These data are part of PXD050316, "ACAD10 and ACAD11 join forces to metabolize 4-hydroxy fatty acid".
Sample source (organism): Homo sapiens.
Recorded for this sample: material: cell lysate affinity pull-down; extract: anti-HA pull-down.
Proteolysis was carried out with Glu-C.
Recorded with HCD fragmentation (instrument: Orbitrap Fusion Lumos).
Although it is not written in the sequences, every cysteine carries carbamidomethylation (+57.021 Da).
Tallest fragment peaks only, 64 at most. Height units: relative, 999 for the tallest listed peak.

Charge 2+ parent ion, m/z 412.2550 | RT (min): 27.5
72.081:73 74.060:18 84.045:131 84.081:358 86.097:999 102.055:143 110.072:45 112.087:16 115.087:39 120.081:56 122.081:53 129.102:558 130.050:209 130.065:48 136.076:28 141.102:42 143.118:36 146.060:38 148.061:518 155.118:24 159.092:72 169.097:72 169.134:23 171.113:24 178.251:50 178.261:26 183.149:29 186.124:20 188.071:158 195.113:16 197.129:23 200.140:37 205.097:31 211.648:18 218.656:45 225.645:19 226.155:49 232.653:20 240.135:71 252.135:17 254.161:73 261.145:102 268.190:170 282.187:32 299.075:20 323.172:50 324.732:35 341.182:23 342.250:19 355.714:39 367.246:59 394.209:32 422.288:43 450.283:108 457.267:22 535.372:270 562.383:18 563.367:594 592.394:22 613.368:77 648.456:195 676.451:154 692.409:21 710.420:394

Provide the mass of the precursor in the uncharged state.
(m/z − 1.00728) × 2 = 822.495 Da.

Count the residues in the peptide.
Residue count: 7.

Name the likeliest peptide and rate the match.
LPRPVLE (confidence 99%)

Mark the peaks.
Imm-V at 72.081, Imm-E-18 at 84.045, Imm-L/I at 86.097, Imm-E at 102.055, Imm-R-17 at 112.087, y1-18 at 130.050, y1 at 148.061, internal PV-28 at 169.134, a2 at 183.149, internal PV at 197.129, b4^2 at 232.653, internal PR at 254.161, y2 at 261.145, b5^2 at 282.187, y6^2 at 355.714, b3 at 367.246, internal PRPV at 450.283, y4 at 457.267, a5 at 535.372, b5 at 563.367, y5 at 613.368, a6 at 648.456, b6 at 676.451, y6-18 at 692.409, y6 at 710.420